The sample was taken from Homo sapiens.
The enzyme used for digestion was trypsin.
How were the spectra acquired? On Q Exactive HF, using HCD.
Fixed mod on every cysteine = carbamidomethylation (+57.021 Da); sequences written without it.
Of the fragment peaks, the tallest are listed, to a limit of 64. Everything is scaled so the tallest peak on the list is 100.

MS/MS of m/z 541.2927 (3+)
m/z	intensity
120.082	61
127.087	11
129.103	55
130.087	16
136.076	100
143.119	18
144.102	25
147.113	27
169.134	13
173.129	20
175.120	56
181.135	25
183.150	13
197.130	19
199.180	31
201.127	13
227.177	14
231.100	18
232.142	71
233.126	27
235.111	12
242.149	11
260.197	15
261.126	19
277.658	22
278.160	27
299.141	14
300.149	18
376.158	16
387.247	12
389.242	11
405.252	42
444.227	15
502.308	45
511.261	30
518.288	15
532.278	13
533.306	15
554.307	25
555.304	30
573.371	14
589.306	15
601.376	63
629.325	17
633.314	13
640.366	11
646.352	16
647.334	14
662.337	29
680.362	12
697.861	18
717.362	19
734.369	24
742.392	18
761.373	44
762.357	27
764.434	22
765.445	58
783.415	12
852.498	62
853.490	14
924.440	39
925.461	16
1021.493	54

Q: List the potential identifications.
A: KIYPVPYDQEELK (99%)

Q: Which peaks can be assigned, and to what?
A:
129.103 y1-H2O
130.087 y1-NH3
136.076 imm Y
147.113 y1
260.197 y2
387.247 b3-H2O
389.242 y3
405.252 b3
502.308 b4
518.288 y4
601.376 b5
629.325 y5-NH3
646.352 y5
761.373 y6
924.440 y7
1021.493 y8